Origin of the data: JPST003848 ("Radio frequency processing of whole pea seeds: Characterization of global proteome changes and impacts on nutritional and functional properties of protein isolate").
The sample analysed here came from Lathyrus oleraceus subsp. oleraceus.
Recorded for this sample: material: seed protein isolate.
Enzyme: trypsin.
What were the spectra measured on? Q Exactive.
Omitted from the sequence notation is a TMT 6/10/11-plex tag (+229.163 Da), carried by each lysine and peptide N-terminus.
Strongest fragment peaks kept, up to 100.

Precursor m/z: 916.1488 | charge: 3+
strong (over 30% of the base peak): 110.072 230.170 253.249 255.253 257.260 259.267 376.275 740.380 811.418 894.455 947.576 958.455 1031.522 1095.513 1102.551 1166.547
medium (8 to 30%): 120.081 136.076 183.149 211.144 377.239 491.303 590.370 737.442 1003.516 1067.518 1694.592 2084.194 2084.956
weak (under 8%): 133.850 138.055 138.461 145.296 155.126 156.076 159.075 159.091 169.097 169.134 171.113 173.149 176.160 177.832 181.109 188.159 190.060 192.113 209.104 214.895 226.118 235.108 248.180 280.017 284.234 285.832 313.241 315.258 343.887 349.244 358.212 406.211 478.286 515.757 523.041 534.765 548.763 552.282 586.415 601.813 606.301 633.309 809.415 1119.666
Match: FTFDAM(ox)HAVAGAYATPIFVDK
Chance of being right: 99%
Modifications: oxidation on M6; Chemical formula: C123[13C]8H194N26[15N]2O34S; Calculated monoisotopic mass: 2745.4242 Da; Neutral mass: 2745.425 Da
Explained peaks: y1 376.275, y2 491.303, y3 590.370, y4 737.442, y6 947.576, y8 1119.666, b1 377.239, b2 478.286, b4 740.380, b5 811.418, b6 958.455, b7 1095.513, b8 1166.547, b9++ 633.309, b6-CH4SO 894.455, b8-CH4SO 1102.551, a1 349.244, a7 1067.518, AV internal 171.113, HA-CO internal 181.109, PI-CO internal 183.149, HA internal 209.104, PI internal 211.144, AY internal 235.108, PIF internal 358.212, imm H 110.072, imm F 120.081, imm Y 136.076, tag ion 230.170